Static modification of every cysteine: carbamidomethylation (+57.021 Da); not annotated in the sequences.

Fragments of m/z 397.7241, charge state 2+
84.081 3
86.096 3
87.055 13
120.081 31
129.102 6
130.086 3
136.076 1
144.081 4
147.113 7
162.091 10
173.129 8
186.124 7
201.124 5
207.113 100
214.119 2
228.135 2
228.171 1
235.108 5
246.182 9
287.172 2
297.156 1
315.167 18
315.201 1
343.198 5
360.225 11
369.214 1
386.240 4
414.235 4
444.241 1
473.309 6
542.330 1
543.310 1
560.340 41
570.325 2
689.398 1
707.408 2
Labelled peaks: 147.113 -> y1, 246.182 -> y2, 360.225 -> y3, 473.309 -> y4, 560.340 -> y5, 707.408 -> y6, 235.108 -> b2, 129.102 -> y1-H2O, 130.086 -> y1-NH3, 228.171 -> y2-H2O, 343.198 -> y3-NH3, 542.330 -> y5-H2O, 543.310 -> y5-NH3, 689.398 -> y6-H2O, 207.113 -> a2, 173.129 -> int. SL-CO, 186.124 -> int. NV-CO, 201.124 -> int. SL, 214.119 -> int. NV, 228.135 -> int. LN, 297.156 -> int. SLN-H2O, 315.167 -> int. SLN, 414.235 -> int. SLNV, 84.081 -> imm K-NH3, 86.096 -> imm L/I, 87.055 -> imm N, 120.081 -> imm F
Leading candidate: SFSLNVK
P(correct): 99%
Chemical formula: C36H59N9O11; Calculated monoisotopic mass: 793.4334 Da; Explained intensity: 92%; Cleavages seen: 6 of 6; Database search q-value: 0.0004; From protein: HNH nuclease domain-containing protein (KIW84_041654, A0A9D5ALM9); Residues the ladder does not order: none

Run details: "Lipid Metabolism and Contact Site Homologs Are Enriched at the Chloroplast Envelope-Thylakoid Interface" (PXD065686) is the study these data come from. Source organism: Lathyrus oleraceus. Sample details: material: chloroplast membrane fraction; extract: sucrose gradient membrane fraction, in-gel tryptic digest. Enzymatic digestion was performed using trypsin. Acquired on Orbitrap Eclipse.